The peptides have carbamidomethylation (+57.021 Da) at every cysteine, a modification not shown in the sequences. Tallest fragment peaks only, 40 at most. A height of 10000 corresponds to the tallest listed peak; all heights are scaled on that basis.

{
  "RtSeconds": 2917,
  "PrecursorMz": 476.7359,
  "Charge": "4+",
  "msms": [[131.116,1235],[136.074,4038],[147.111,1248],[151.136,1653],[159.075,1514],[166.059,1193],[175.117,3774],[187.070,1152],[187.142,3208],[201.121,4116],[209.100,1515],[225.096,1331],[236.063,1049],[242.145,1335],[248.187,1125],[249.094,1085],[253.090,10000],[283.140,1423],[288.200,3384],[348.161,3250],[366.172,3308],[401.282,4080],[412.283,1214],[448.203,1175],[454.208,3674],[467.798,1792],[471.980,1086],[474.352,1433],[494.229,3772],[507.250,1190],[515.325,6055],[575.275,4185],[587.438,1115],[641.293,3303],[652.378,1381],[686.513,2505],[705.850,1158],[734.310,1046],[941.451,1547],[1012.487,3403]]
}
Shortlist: {"DHLQFLHAECHNIIR isolated at M+1": "probable, 90%"}
Modifications: only the fixed ones | Formula: C83H127N27O23S | Explained intensity: 58% | Backbone bonds with an ion: 12 of 14 | Protein's organism: Homo sapiens | Precursor neutral mass: 1902.914 Da (M+1 peak) | Order not fixed by the main ion series: D1-H2, E9-C10
Annotation: y1 175.12 | internal HA 209.10 | a2 225.10 | internal LQ 242.15 | b2 253.09 | y2 288.20 | b3-18 348.16 | b3 366.17 | y3 401.28 | precursor-18^4 471.98 | b4 494.23 | y4 515.33 | y9^2 575.28 | b5 641.29 | y5 652.38 | y7 941.45 | y8 1012.49

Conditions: The sample analysed here came from Homo sapiens. The sample: strain: HCA2-hTert; material: primary fibroblasts; genotype: wild type; treatment: heavy SILAC labeling (13C6 Arg, 13C6 Lys); time: 4 days of labeling; medium: SILAC MEM with 15% dialyzed FBS; setting: confluent quiescent culture; fraction: 5. Dissociation method: HCD.